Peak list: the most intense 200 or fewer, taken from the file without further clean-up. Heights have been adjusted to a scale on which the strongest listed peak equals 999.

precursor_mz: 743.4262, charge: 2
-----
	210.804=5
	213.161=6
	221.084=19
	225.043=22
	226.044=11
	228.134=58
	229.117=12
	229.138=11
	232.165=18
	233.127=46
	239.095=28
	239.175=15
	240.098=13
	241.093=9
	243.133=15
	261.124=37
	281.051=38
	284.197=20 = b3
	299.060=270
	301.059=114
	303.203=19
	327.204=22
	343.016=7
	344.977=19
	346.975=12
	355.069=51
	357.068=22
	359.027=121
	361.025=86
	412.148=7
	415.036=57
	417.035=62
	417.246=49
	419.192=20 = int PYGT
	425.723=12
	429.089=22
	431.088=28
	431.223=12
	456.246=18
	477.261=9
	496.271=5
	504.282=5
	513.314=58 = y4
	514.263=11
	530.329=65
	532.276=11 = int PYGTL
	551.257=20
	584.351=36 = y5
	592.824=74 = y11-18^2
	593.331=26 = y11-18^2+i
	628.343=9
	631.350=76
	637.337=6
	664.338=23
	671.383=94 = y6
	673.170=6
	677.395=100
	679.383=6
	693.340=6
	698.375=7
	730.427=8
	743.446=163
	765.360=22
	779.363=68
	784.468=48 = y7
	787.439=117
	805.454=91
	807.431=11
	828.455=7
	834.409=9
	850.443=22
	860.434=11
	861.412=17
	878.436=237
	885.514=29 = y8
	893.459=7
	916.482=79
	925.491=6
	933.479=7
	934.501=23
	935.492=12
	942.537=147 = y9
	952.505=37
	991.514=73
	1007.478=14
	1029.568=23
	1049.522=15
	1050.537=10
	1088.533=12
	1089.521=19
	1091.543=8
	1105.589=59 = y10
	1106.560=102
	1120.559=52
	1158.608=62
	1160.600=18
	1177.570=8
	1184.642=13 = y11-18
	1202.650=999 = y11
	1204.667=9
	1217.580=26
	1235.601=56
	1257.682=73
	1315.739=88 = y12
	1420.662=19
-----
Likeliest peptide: VAIPYGTLSAPQLR
Assignment confidence: 99%
Mods: none
Intensity explained: 34%
Bonds covered: 9 of 13
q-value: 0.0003
Order not shown by the fragments: V1-A2, P11-R14

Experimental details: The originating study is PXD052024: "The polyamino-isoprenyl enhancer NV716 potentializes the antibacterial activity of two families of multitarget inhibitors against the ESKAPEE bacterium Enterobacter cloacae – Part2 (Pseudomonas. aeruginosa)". Species of origin: Pseudomonas aeruginosa BWHPSA046. Sample conditions: strain: PAO1; material: total cell lysate; extract: streptavidin enrichment of desthiobiotin-clicked proteins. The digest was prepared with trypsin. Instrument = Q Exactive Plus. Fragment m/z values are singly charged equivalents where a charge could be assigned, and as recorded otherwise.